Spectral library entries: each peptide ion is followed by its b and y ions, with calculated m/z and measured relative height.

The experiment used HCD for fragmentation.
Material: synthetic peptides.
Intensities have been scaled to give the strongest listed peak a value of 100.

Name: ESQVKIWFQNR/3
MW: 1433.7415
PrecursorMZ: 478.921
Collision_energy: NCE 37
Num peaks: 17
175.1190 30 y1
217.0819 2 b2
282.6481 1 y4^2
289.1619 22 y2
345.1405 3 b3
375.6877 1 y5^2
417.2205 67 y3
444.2089 1 b4
496.2773 7 y7^2
545.8115 2 y8^2
564.2889 100 y4
685.3879 2 b6
750.3682 85 y5
863.4523 43 y6
871.4672 1 b7
991.5472 10 y7
1090.6156 2 y8

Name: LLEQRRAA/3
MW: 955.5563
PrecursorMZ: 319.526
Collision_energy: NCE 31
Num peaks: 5
161.0921 3 y2
301.1801 43 y5^2
317.1932 8 y3
365.7014 37 y6^2
422.2434 100 y7^2

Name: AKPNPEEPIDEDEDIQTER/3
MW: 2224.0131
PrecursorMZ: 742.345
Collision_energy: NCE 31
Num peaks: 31
175.1190 35 y1
200.1394 48 b2
267.1375 4 y4^2
304.1616 20 y2
319.1689 4 b6^2
323.6796 4 y5^2
383.6901 8 b7^2
405.2092 58 y3
411.2350 10 b4
432.2165 16 b8^2
533.2678 100 y4
546.2720 4 b10^2
637.3304 22 b6
646.3519 53 y5
668.3068 4 b12^2
730.3310 20 y12^2
761.3788 78 y6
766.3730 100 b7
790.3416 9 b14^2
863.4258 12 b8
890.4214 45 y7
907.9000 7 y15^2
976.5098 32 b9
1005.4484 53 y8
1091.5367 26 b10
1134.4910 23 y9
1220.5793 6 b11
1249.5178 65 y10
1335.6063 5 b12
1362.6019 9 y11
1459.6547 6 y12

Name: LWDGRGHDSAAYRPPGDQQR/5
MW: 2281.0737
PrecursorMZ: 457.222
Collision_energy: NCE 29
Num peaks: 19
175.1190 29 y1
300.1707 7 b2
303.1775 18 y2
342.1580 18 b9^3
399.1987 11 y7^2
431.2361 28 y3
449.2251 14 y12^3
469.2174 14 b8^2
512.7334 8 b9^2
546.2631 12 y4
548.2520 9 b10^2
558.7809 49 y9^2
594.2994 100 y10^2
617.9556 18 b17^3
623.3018 15 y17^3
629.8180 64 y11^2
661.6440 40 y18^3
673.3340 37 y12^2
730.8475 13 y13^2

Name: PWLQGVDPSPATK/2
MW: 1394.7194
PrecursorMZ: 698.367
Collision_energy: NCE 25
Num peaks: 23
147.1128 7 y1
248.1605 7 y2
284.1393 89 b2
397.2234 40 b3
416.2504 17 y4
500.2589 3 y10^2
525.2820 28 b4
556.8010 2 y11^2
582.3035 9 b5
600.3351 100 y6
649.8406 11 y12^2
681.3719 21 b6
715.3621 26 y7
796.3988 51 b7
814.4305 10 y8
871.4520 46 y9
980.4836 7 b9
999.5106 34 y10
1077.5364 2 b10
1112.5946 53 y11
1148.5735 3 b11
1249.6212 2 b12
1298.6740 5 y12

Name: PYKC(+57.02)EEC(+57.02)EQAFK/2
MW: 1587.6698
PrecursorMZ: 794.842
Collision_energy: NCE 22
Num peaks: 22
147.1128 7 y1
261.1234 11 b2
294.1812 17 y2
365.2183 10 y3
389.2183 25 b3
493.2769 6 y4
549.2490 14 b4
648.2552 5 b10^2
664.7841 100 y10^2
678.2916 9 b5
721.7894 19 b11^2
746.3158 28 y11^2
782.3502 13 y6
807.3342 13 b6
911.3928 14 y7
967.3648 7 b7
1040.4353 17 y8
1096.4073 8 b8
1200.4659 62 y9
1295.5031 11 b10
1328.5609 23 y10
1442.5715 8 b11

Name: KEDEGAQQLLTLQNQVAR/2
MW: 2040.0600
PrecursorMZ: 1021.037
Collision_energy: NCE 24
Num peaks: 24
175.1190 34 y1
246.1561 23 y2
345.2245 19 y3
373.1718 30 b3
502.2144 27 b4
587.3260 33 y5
630.2729 28 b6
715.3846 57 y6
828.4686 54 y7
886.3901 37 b8
892.4685 22 y16^2
929.5163 100 y8
956.9898 18 y17^2
999.4742 85 b9
1042.6003 80 y9
1112.5582 63 b10
1155.6844 68 y10
1213.6060 33 b11
1283.7430 35 y11
1326.6899 38 b12
1411.8016 47 y12
1454.7485 22 b13
1539.8601 40 y14
1668.9027 33 y15

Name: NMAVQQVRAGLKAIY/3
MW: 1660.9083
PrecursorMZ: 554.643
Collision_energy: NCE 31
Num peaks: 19
182.0812 40 y1
246.0907 55 b2
295.1652 16 y2
317.1278 37 b3
366.2024 2 y3
416.1962 2 b4
446.2742 5 y8^2
495.8084 6 y9^2
559.8376 18 y10^2
623.8669 50 y11^2
664.4028 3 y6
673.4012 62 y12^2
684.3824 6 b13^2
708.9197 100 y13^2
774.4399 6 y14^2
891.5411 4 y8
990.6095 3 y9
1118.6681 5 y10
1246.7267 4 y11